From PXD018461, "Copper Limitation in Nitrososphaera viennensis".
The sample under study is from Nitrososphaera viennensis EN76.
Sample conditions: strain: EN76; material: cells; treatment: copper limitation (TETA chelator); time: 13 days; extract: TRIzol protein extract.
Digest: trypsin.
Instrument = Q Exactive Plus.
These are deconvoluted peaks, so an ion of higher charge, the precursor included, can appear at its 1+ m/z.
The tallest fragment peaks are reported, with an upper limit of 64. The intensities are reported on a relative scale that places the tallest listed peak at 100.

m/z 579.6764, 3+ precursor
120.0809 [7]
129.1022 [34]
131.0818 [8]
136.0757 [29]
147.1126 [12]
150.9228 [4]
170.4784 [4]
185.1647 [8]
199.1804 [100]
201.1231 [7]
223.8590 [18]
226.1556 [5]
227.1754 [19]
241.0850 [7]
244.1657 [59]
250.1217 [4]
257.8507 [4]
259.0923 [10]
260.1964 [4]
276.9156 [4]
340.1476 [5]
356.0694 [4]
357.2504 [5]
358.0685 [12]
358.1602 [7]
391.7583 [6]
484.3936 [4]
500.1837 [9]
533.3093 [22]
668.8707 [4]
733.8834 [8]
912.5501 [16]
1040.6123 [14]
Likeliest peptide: LIEEVIQDAQLKIPK (prob. 90%)
PTMs: none | Precursor error: -0.6 ppm | Bonds covered: 6 of 14 | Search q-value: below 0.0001 | Source protein: histidine kinase (NVIE_001040, A0A060HFY7) | Residues: 446-460 | Precursor neutral mass: 1736.007 Da
Peak labels: y1 +K = 147.1126, y2 +P = 244.1657, y3 +I = 357.2504, y8 = 912.5501, y9 +Q = 1040.6123, b2 +LI = 227.1754, y1-H2O = 129.1022, y2-H2O = 226.1556, a2 = 199.1804, int. EE = 259.0923, int. EEV-H2O = 340.1476, int. EEV = 358.1602